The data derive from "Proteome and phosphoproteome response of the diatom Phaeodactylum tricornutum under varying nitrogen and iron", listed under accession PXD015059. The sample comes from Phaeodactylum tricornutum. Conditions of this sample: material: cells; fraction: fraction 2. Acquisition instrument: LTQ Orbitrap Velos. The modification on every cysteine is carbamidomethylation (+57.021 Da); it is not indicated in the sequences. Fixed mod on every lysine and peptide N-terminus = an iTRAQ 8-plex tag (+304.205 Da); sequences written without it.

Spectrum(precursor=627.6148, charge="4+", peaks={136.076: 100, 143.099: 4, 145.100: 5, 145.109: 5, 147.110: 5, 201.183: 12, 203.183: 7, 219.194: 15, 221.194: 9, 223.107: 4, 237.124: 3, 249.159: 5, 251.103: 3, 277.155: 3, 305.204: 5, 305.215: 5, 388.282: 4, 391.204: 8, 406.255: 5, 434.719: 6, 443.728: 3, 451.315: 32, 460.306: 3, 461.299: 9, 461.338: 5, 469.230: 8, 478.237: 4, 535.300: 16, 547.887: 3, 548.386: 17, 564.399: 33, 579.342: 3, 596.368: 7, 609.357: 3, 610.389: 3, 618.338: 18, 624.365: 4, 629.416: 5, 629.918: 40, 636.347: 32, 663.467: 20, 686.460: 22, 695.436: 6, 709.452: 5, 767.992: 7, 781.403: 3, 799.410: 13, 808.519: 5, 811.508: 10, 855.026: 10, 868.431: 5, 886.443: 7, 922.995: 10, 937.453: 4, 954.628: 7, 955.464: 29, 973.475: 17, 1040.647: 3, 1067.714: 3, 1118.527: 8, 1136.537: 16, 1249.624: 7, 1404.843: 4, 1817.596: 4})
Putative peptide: TETYSSYIYKVLK - firm
Modifications: only the fixed ones
Precursor mass error: -6.0 ppm
Intensity explained: 76%
Identified fragments: 136.08 imm. Y, 223.11 internal YS-CO, 249.16 internal YI-CO, 251.10 internal YS, 277.16 internal YI, 305.22 tag ion, 406.26 b(1), 451.32 y(1), 535.30 b(2), 548.39 y(4)^2, 564.40 y(2), 596.37 internal YK, 618.34 b(3)-H2O, 629.92 y(5)^2, 636.35 b(3), 663.47 y(3), 686.46 y(6)^2, 695.44 internal YKV, 709.45 internal IYK, 767.99 y(7)^2, 781.40 b(4)-H2O, 799.41 b(4), 808.52 internal IYKV, 811.51 y(8)^2, 855.03 y(9)^2, 868.43 b(5)-H2O, 886.44 b(5), 923.00 b(10)^2, 955.46 b(6)-H2O, 973.48 b(6), 1118.53 b(7)-H2O, 1136.54 b(7), 1249.62 b(8)